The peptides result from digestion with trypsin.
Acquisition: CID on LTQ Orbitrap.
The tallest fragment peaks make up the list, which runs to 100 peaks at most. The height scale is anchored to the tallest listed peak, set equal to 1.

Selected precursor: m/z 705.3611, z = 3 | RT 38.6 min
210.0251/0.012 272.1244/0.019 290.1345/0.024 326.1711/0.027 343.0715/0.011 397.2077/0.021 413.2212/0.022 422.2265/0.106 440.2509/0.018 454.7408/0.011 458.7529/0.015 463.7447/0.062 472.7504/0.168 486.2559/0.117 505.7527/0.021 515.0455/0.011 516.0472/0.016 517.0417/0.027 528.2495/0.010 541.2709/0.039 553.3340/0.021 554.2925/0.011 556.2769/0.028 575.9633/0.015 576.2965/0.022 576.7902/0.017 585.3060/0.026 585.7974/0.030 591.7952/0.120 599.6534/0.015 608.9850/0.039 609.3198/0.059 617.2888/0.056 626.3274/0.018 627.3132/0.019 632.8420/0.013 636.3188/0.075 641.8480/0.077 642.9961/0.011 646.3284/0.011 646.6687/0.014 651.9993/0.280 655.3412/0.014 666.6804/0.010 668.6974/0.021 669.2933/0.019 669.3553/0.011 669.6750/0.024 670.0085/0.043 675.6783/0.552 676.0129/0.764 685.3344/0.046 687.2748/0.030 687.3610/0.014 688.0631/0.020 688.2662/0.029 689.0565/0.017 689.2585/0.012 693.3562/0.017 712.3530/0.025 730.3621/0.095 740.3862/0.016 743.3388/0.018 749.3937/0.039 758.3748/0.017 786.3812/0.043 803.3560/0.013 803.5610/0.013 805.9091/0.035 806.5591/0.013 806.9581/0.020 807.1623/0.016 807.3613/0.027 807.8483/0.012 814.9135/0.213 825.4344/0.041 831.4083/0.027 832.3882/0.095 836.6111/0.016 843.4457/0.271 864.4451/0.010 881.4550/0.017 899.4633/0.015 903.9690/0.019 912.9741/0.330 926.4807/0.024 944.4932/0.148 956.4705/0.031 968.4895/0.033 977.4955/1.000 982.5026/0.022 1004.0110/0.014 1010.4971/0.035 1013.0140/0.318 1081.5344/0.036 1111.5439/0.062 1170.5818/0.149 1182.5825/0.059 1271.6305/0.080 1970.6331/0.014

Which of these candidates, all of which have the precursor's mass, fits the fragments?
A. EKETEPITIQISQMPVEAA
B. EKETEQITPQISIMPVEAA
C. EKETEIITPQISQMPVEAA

Option C.

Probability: 99%
Peak assignments: 272.1244 = y3-H2O+, 290.1345 = y3+, 326.1711 = PVE internal, 397.2077 = PVEA internal, 413.2212 = b7-H2O++, 422.2265 = b7++, 440.2509 = ITPQ internal, 463.7447 = b8-H2O++, 472.7504 = b8++, 486.2559 = y5+, 554.2925 = PQISQ internal, 576.2965 = b10-H2O++, 576.7902 = b10-NH3++, 585.3060 = b10++, 632.8420 = b11-H2O++, 641.8480 = b11++, 685.3344 = PQISQM internal, 712.3530 = b6-H2O+, 730.3621 = b6+, 740.3862 = b13-H2O++, 749.3937 = b13++, 805.9091 = b14-H2O++, 814.9135 = b14++, 825.4344 = b7-H2O+, 832.3882 = y8+, 843.4457 = b7+, 903.9690 = b16-H2O++, 912.9741 = b16++, 926.4807 = b8-H2O+, 944.4932 = b8+, 968.4895 = b17-H2O++, 977.4955 = b17++, 1004.0110 = b18-H2O++, 1013.0140 = b18++, 1170.5818 = y11+, 1271.6305 = y12+